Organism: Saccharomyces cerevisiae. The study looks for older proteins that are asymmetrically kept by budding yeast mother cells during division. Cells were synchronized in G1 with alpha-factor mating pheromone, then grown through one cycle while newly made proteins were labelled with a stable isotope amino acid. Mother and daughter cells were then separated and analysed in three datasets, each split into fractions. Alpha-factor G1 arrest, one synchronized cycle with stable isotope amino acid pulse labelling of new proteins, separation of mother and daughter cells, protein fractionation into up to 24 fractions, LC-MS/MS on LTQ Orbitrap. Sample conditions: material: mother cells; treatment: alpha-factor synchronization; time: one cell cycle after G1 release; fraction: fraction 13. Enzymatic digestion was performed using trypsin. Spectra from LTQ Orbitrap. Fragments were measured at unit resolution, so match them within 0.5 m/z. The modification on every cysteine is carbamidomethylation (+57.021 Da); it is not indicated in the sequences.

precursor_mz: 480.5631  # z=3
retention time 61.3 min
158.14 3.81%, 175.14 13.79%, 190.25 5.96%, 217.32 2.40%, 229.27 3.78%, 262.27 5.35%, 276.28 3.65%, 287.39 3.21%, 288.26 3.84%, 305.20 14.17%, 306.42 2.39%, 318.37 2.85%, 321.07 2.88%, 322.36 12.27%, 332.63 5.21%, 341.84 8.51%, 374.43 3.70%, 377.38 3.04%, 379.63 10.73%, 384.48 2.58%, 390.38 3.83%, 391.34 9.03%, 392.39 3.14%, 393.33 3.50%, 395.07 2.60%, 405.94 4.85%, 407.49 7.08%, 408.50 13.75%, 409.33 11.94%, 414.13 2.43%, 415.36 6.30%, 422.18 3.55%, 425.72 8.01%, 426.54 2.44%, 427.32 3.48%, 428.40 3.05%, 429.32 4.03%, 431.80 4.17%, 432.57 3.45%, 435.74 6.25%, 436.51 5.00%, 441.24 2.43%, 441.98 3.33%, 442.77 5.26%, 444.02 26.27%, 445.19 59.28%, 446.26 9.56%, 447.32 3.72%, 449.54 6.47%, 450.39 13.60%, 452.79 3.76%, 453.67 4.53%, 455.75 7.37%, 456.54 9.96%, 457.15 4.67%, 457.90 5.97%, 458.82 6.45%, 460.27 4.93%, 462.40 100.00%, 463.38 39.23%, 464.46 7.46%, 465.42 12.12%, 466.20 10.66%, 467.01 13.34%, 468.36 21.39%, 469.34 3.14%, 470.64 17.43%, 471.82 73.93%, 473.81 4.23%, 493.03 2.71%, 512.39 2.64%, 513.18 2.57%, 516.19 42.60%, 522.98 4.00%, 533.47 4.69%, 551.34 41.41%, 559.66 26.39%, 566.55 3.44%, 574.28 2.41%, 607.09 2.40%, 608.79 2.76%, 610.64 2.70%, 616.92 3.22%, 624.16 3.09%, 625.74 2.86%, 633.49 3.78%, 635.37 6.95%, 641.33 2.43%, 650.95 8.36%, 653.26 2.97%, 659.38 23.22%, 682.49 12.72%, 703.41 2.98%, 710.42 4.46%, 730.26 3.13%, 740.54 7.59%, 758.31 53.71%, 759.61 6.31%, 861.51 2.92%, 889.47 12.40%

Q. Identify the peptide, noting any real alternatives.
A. HGYATEVMAASFR, confident

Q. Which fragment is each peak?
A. y1 175.14, y2 322.36, y5 551.34, y6 682.49, y6^2+ 341.84, b4 429.32, b6 659.38, b7 758.31, b7^2+ 379.63, b8 889.47, b8^2+ 445.19, b10^2+ 516.19, b11^2+ 559.66, y2-17 305.20, b9-18^2+ 471.82, y7^2+ or y3-18 391.34

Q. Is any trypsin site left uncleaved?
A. No missed sites.

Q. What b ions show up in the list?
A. b4, b6, b7, b8, b10 and b11.

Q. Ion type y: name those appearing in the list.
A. y1, y2, y5 and y6.